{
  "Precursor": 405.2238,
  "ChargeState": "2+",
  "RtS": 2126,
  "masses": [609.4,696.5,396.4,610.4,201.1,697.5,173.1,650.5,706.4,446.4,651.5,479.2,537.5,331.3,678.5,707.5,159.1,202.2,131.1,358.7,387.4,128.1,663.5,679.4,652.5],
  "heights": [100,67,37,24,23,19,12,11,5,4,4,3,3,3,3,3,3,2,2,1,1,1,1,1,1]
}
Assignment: ISYDLAK, probability 99%
PTMs: none
Calculated mass: 808.4331 Da
Error: -0.0 ppm
Share of listed intensity explained: 88%
Backbone bonds with an ion: 4 of 6
From protein: DNA-directed RNA polymerase subunit beta (rpoB, Q18CF1)
Taxon: Clostridioides difficile
Residues whose order the peaks leave open: L5-K7
Assignments: [(609.4, "y(5)"), (696.5, "y(6)"), (396.4, "precursor-H2O++"), (610.4, "y(5) M+1"), (201.1, "b(2)"), (697.5, "y(6) M+1"), (173.1, "a(2)"), (446.4, "y(4)"), (479.2, "b(4)"), (331.3, "y(3)"), (678.5, "y(6)-H2O")]

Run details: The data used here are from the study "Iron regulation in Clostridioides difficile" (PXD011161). The origin of the sample is Clostridioides difficile 050-P50-2011. Sample details: material: cells (cytoplasmic proteome); genotype: wild type; treatment: high iron; dose: 15 µM iron; time: exponential growth phase; medium: Clostridium difficile minimal medium (CDMM). The proteins had been digested by trypsin. These are CID spectra acquired on LTQ Orbitrap Elite. MS2 resolution: low (0.5 m/z tolerance).